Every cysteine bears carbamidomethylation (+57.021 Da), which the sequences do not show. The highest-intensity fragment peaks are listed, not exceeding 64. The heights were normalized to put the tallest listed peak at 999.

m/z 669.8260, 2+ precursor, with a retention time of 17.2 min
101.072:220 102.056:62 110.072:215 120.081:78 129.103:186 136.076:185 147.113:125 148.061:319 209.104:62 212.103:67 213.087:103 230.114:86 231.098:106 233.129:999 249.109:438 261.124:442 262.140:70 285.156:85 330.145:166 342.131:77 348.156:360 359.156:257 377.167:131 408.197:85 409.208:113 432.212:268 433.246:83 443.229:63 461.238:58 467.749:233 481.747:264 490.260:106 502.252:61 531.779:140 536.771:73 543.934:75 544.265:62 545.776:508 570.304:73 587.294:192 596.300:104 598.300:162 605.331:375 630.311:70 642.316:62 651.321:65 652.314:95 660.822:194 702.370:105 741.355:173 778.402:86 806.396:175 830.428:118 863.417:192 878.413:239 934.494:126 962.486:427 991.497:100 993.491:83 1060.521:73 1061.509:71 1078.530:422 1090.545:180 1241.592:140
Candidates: {"PYSIHAHGVQTE": "99%"}
Modified residues: none; Chemical formula: C59H87N17O19; Error: +0.8 ppm; Share of listed intensity explained: 78%; Bond coverage: 10 of 11; Source protein: Ceruloplasmin (CP, P00450); Location: 831-842; Taxon: Homo sapiens; Observed mass: 1337.637 Da
Matched peaks: 233.13 [a2]; 545.78 [b10++]; 261.12 [b2]; 249.11 [y2]; 962.49 [b9]; 1078.53 [y10]; 348.16 [b3]; 148.06 [y1]; 432.21 [b8++]; 481.75 [b9++]; 359.16 [y3-H2O]; 878.41 [y8]; 101.07 [Imm-Q]; 110.07 [Imm-H]; 660.82 [prec-H2O++]; 863.42 [b8]; 587.29 [b11-H2O++]; 136.08 [Imm-Y]; 1090.55 [b10]; 806.40 [b7]; 741.36 [y7]; 330.15 [b3-H2O]; 598.30 [b5]; 1241.59 [y11]; 377.17 [y3]; 934.49 [a9]; 231.10 [y2-H2O]; 596.30 [b11++]; 991.50 [y9]; 230.11 [int. QT]; 778.40 [a7]; 285.16 [int. GVQ]; 433.25 [a4]; 536.77 [b10-H2O++]; 570.30 [a5]; 1060.52 [y10-H2O]; 1061.51 [y10-NH3]; 212.10 [int. QT-H2O]; 651.32 [b6-H2O]; 443.23 [b4-H2O]; 209.10 [int. HA]; 102.06 [Imm-E]; 461.24 [b4]

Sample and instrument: The material is from Homo sapiens. Sample conditions: material: blood plasma. Dissociation method: HCD.